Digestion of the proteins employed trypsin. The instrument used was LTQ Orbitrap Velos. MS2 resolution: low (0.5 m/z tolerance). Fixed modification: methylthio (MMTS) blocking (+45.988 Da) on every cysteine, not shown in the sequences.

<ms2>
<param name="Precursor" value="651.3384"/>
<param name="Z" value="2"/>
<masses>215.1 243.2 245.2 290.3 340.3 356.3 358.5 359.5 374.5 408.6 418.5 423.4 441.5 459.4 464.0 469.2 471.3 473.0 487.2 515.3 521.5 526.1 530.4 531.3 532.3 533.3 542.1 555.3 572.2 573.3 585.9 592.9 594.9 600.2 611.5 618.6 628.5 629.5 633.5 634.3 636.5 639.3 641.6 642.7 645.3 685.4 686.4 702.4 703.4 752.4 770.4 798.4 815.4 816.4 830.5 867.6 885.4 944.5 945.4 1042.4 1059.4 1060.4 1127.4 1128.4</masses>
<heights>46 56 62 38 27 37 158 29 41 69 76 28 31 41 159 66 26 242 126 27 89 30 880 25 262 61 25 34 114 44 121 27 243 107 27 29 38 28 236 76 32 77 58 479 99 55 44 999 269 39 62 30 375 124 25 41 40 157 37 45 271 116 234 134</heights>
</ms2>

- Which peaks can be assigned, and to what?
  215.1,a2
243.2,b2
469.2,b4-H2O
473.0,y8++
487.2,b4
515.3,y4-NH3
521.5,y9-H2O++
530.4,y9++
532.3,y4
533.3,y4 13C
585.9,y10-H2O++
594.9,y10++
600.2,b5
639.3,b6-H2O
642.7,prec-H2O++
645.3,y5
685.4,y6-NH3
702.4,y6
703.4,y6 13C
752.4,b7-H2O
770.4,b7
798.4,y7-NH3
815.4,y7
816.4,y7 13C
944.5,y8
945.4,y8 13C
1059.4,y9
1060.4,y9 13C
1127.4,b10
1128.4,b10 13C

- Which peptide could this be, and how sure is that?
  {"LEDELGLNKDR": "high, 99%"}

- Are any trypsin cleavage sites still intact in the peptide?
  n = 1; after K9.

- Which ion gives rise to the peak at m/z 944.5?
  The ion y8 accounts for m/z 944.5: the last 8 residues (ELGLNKDR), charge 1+.